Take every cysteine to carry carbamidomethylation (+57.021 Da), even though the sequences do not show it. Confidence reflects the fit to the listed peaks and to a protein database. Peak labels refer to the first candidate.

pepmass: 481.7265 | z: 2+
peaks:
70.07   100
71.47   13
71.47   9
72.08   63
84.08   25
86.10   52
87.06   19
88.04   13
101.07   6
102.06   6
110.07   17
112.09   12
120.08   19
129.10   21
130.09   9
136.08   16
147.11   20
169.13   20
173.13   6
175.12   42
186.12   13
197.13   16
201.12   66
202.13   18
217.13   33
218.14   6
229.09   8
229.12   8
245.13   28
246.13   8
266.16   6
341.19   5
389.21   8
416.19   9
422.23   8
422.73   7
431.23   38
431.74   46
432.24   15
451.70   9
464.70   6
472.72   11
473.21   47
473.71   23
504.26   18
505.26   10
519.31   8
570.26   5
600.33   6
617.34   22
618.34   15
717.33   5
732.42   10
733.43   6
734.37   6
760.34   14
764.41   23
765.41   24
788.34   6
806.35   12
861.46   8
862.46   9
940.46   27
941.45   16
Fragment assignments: none made
Candidates, best first: unknown
Observed mass: 961.438 Da

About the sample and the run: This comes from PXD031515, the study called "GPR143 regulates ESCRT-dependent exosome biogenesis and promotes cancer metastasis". Organism of origin: Homo sapiens. Instrument: Q Exactive. Fragment masses are of low resolution, good to about 0.5 m/z.